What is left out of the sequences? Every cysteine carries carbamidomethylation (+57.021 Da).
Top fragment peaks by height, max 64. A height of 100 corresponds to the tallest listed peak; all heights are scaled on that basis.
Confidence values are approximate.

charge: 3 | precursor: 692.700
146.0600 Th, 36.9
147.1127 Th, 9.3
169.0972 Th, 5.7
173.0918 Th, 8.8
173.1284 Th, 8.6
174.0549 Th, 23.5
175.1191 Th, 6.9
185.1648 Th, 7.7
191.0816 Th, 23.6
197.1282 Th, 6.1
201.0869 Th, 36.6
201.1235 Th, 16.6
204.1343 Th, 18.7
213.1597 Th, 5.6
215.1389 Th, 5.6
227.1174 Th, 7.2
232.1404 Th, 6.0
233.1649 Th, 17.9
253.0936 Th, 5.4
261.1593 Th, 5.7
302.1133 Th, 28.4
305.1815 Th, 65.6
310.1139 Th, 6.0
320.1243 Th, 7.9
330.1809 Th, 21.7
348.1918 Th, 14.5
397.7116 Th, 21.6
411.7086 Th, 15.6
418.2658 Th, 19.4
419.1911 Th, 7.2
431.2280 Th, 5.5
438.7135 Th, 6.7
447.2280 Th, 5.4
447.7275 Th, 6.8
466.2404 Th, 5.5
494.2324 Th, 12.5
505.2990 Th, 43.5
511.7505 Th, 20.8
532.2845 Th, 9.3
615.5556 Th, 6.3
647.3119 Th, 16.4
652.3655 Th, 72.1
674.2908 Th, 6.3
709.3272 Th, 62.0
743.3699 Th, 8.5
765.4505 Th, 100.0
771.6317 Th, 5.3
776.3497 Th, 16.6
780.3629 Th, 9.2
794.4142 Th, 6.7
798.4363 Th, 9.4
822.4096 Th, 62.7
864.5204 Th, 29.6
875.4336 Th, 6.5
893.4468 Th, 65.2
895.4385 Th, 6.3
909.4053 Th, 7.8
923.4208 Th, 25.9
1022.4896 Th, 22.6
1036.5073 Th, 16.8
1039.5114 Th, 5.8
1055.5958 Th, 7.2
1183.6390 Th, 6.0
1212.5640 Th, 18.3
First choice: IGDHATNIAEW[+3.9949]VIFSITGK (0.90)
Mods: oxidation to kynurenine on W11
Elemental formula: C94H146N24O29
Calculated mass: 2075.0688 Da
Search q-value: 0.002
From protein: Phosphate-specific transport system accessory protein PhoU (Cthe_1601, A3DFU8)
Protein positions: 192-210
Taxon: Acetivibrio thermocellus
Peak labels:
y1: 147.1127
int AT: 173.0918
int VI-CO: 185.1648
int IT-H2O: 197.1282
int AE: 201.0869
y4-NH3^2+: 201.1235
y2: 204.1343
int VI: 213.1597
int IT: 215.1389
int IF-CO: 233.1649
int DH: 253.0936
int IF: 261.1593
int EW[+3.9949]-H2O: 302.1133
y3: 305.1815
int GDH: 310.1139
int EW[+3.9949]: 320.1243
int IFS-H2O: 330.1809
int IFS: 348.1918
b8^2+: 411.7086
y4: 418.2658
int EW[+3.9949]V: 419.1911
b9-NH3^2+: 438.7135
b9^2+: 447.2280
a5: 466.2404
b5: 494.2324
y5: 505.2990
b10^2+: 511.7505
b12-H2O^2+: 647.3119
y6: 652.3655
b7: 709.3272
y7: 765.4505
a8: 794.4142
b8: 822.4096
y8: 864.5204
b9-H2O: 875.4336
b9: 893.4468
b10: 1022.4896
y10: 1183.6390
b11: 1212.5640

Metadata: Sample details: organism: SEM1b microbial consortium (Ruminiclostridium thermocellum, Coprothermobacter proteolyticus, Methanothermobacter thermautotrophicus and others); material: cells from culture; medium: spruce cellulose medium; time: 13 h. The proteins underwent trypsin digestion. Recorded with HCD fragmentation (instrument: Q Exactive).